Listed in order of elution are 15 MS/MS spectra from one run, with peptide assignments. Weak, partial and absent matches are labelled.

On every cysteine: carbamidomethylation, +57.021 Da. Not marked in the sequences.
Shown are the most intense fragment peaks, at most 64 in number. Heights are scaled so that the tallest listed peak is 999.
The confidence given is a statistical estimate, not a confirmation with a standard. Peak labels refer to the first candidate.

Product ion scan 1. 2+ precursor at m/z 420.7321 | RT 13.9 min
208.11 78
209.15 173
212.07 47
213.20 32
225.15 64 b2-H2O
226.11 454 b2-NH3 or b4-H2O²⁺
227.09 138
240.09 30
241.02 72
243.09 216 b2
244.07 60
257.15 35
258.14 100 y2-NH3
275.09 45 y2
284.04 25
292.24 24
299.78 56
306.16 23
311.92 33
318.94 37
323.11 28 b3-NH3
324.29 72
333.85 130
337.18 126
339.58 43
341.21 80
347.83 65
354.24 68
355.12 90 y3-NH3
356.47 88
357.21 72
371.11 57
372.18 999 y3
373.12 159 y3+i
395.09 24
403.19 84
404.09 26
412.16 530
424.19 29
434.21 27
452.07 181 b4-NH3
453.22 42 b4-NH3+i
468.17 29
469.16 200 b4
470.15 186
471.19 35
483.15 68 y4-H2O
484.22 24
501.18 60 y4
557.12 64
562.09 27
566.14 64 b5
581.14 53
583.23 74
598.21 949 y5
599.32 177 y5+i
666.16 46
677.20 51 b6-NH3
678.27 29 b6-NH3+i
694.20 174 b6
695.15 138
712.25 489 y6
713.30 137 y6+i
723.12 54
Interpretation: KNPEPQK [fairly high, 95%]
Calculated mass: 839.4501 Da
Protein match: Membrane protein insertase MisCA (misCA, Q01625)
Residues whose order the peaks leave open: none

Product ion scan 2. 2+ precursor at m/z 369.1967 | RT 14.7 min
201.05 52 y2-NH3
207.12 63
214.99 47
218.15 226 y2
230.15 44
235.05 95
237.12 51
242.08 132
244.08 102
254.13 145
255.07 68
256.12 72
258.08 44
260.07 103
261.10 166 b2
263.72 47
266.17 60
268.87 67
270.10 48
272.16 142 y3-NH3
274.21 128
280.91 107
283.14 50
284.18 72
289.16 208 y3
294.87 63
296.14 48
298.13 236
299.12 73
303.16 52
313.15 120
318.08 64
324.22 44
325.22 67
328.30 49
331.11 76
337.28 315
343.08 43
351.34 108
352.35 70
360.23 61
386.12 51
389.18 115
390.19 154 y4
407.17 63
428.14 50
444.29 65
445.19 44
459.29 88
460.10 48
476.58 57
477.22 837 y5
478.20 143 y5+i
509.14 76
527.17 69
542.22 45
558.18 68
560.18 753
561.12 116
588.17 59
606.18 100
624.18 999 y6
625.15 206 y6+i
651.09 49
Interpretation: IM[Oxidation]STAAK [fairly high, 90%]
Calculated mass: 736.3789 Da
Protein match: Putative aldehyde dehydrogenase DhaS (dhaS, O34660)
Residues whose order the peaks leave open: A6-K7

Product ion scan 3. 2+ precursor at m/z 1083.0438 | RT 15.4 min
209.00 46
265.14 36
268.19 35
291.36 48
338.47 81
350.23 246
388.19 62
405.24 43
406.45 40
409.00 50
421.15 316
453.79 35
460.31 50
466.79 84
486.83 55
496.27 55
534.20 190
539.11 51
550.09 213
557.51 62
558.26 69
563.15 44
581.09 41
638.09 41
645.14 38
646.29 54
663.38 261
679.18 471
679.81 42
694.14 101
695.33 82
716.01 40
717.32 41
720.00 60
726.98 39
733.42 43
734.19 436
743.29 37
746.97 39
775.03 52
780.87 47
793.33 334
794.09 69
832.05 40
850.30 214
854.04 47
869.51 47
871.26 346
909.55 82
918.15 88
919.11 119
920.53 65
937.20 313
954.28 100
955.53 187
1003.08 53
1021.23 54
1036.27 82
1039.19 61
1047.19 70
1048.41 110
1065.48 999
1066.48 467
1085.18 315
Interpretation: not identified

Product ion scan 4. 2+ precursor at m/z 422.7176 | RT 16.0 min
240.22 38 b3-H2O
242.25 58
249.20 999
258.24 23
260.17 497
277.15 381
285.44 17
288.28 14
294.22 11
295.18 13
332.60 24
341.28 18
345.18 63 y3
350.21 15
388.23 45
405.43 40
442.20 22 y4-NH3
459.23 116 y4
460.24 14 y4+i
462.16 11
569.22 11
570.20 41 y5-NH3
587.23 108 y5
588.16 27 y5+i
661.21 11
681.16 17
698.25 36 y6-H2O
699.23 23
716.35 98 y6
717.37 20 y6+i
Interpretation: GAEQNGIR [fairly high, 95%]
Calculated mass: 843.4199 Da
Protein match: 4-hydroxy-tetrahydrodipicolinate reductase (dapB, P42976)
Residues whose order the peaks leave open: G1-A2, G6-R8

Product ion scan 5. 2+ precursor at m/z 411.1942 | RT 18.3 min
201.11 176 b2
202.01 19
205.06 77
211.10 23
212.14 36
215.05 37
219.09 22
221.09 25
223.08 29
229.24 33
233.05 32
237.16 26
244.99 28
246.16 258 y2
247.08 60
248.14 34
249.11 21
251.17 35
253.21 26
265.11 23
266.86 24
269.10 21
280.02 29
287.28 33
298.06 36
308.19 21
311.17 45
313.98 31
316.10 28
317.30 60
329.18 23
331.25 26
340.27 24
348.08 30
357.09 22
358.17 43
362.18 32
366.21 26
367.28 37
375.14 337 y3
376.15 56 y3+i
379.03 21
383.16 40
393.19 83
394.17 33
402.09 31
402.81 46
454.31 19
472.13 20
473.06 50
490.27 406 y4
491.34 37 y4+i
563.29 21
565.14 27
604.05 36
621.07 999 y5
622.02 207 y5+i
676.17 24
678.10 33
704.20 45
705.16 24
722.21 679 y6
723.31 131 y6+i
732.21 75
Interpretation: VTMDEAR [fairly high, 95%]
Calculated mass: 820.3749 Da
Protein match: Octanoyltransferase LipM (lipM, P54511)
Residues whose order the peaks leave open: A6-R7

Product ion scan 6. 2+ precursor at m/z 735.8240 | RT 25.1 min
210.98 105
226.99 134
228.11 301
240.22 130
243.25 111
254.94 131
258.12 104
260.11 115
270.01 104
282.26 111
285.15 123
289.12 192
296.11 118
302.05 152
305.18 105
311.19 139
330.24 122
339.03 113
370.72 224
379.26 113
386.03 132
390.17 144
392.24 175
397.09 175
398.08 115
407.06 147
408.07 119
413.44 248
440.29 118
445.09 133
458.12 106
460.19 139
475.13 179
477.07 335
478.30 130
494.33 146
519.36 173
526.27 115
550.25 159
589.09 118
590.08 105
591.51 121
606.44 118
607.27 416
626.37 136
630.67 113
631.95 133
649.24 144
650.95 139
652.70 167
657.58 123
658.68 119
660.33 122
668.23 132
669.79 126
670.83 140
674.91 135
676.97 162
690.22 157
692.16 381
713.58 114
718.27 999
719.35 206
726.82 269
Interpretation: unknown

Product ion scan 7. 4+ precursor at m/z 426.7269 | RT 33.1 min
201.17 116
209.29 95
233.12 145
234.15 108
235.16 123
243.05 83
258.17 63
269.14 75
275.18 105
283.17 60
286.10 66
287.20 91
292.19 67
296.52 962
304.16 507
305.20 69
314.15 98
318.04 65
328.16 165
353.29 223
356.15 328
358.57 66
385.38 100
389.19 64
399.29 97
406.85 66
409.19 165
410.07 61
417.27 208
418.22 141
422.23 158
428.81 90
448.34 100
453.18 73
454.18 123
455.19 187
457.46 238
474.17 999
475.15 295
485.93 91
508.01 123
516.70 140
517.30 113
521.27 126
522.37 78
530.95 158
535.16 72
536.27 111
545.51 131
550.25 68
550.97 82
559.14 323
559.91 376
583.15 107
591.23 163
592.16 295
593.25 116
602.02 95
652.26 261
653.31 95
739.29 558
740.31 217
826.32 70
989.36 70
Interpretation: no reliable match

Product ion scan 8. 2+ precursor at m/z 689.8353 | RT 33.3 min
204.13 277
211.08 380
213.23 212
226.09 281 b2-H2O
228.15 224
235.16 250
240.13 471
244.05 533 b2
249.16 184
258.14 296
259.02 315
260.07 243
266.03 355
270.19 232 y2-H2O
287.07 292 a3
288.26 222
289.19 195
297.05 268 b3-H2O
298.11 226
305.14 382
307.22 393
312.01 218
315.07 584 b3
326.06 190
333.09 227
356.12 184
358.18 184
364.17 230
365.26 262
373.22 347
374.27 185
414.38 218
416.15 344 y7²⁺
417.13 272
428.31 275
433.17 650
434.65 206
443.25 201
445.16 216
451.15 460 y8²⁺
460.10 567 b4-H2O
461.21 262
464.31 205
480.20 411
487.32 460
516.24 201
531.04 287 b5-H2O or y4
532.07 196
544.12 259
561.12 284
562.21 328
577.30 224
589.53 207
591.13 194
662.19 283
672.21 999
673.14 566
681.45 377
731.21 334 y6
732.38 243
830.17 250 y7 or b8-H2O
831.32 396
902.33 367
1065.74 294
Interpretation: QDAYAVAENELR [fairly high, 85%]
Calculated mass: 1377.6525 Da
Protein match: L-cystine import ATP-binding protein TcyN (tcyN, O34900)
Residues whose order the peaks leave open: Q1-D2, A7-R12

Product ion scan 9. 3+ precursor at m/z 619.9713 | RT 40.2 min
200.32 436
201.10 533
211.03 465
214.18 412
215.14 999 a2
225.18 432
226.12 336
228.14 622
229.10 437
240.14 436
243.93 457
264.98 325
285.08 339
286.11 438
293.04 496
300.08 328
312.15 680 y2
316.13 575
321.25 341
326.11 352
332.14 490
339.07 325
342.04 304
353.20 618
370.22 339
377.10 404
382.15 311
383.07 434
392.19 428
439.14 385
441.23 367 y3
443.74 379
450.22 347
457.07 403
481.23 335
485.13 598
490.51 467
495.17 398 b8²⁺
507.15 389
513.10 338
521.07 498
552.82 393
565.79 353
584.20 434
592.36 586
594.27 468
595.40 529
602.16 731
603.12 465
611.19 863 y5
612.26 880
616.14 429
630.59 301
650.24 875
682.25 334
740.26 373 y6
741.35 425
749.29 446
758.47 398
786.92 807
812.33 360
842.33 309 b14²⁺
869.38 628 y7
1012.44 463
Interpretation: ELQQVYEVEEGLEHR [high, 98%]
Calculated mass: 1856.8905 Da
Protein match: tRNA(Met) cytidine acetate ligase (tmcAL, O34513)
Residues whose order the peaks leave open: E1-V8, G11-L12

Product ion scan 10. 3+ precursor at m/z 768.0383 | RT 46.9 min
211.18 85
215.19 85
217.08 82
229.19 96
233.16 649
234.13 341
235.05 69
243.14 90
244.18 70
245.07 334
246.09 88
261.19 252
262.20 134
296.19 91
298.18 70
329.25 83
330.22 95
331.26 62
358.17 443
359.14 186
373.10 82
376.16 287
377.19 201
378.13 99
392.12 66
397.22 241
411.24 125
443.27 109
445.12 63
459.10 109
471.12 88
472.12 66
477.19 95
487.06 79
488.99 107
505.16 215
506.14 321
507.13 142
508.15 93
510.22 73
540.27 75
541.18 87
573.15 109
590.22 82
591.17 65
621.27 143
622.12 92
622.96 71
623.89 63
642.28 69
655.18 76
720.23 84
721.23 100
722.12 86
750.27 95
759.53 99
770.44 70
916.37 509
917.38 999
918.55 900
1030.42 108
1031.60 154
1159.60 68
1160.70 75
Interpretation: no reliable match

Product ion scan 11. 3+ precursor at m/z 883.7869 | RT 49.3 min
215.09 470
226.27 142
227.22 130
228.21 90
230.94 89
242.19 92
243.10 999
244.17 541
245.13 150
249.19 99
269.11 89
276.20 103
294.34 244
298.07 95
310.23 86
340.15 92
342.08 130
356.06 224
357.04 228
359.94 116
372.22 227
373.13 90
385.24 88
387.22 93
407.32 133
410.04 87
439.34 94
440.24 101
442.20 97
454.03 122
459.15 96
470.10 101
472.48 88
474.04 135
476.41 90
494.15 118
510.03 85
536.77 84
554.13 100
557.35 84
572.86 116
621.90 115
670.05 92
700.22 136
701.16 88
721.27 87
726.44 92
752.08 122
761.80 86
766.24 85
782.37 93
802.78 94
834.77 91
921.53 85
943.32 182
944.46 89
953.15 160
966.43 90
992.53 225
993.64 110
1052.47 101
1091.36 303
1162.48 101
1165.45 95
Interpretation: unidentified

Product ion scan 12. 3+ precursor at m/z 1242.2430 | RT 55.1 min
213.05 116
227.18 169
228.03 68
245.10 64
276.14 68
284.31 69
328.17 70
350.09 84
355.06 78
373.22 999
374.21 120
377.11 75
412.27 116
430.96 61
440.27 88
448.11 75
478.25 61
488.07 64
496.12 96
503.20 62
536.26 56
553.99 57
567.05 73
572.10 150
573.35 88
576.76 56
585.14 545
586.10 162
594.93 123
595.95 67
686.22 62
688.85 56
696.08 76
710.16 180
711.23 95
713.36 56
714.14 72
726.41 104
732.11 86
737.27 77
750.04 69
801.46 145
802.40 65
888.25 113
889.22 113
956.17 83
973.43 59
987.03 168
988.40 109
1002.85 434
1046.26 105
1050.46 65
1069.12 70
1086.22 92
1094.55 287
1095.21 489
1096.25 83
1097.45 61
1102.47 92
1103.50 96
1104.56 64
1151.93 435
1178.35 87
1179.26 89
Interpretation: no confident match

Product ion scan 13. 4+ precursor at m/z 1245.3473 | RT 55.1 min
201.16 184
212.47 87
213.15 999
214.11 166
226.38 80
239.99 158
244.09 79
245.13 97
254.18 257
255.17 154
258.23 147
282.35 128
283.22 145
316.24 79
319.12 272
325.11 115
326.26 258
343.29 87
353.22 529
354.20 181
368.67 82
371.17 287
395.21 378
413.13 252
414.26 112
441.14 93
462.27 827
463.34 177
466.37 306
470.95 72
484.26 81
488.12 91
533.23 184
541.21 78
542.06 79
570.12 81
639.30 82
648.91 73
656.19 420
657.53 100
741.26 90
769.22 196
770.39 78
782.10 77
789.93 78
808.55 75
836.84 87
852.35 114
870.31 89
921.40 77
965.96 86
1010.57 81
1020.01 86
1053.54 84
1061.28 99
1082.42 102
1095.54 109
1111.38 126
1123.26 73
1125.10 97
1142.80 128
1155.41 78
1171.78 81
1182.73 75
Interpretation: none found

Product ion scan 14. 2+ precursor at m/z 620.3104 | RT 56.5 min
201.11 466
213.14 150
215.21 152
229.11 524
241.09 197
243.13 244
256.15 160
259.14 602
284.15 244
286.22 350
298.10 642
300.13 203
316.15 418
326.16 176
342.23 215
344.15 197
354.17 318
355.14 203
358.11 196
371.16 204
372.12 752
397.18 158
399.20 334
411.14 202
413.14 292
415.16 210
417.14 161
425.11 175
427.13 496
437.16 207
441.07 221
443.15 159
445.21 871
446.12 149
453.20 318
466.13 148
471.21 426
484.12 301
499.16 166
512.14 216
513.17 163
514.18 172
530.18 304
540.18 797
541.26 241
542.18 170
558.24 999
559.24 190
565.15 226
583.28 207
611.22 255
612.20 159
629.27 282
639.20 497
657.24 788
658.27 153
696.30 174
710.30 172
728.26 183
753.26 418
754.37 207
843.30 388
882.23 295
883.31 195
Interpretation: unidentified

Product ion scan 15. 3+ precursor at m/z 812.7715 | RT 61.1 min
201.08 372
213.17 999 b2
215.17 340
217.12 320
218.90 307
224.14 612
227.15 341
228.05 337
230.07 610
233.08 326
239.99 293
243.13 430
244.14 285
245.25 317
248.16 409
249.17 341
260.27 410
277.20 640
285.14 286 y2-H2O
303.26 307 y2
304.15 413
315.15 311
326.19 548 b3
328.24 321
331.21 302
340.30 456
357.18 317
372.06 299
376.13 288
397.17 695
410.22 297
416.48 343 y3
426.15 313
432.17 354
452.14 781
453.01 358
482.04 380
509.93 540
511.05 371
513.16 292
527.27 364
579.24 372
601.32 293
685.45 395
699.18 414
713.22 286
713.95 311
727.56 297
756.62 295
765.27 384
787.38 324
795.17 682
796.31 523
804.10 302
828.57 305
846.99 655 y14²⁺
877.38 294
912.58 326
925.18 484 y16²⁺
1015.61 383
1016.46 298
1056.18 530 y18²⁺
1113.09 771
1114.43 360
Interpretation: VLLFDGVCNLCNGAVQFIIKR [medium, 75%]

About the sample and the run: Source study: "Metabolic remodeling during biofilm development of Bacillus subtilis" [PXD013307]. Sample: Bacillus subtilis subsp. subtilis NCIB 3610 = ATCC 6051 = DSM 10. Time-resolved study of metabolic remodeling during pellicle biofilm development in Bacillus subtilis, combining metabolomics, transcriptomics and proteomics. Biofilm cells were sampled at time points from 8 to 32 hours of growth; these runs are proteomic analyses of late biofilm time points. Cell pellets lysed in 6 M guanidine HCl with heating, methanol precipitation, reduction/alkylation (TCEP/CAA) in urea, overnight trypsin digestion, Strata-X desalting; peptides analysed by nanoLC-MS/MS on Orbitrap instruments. Peptides were produced with trypsin as the protease. Fragmentation technique: HCD. Fragment tolerance: 0.5 m/z.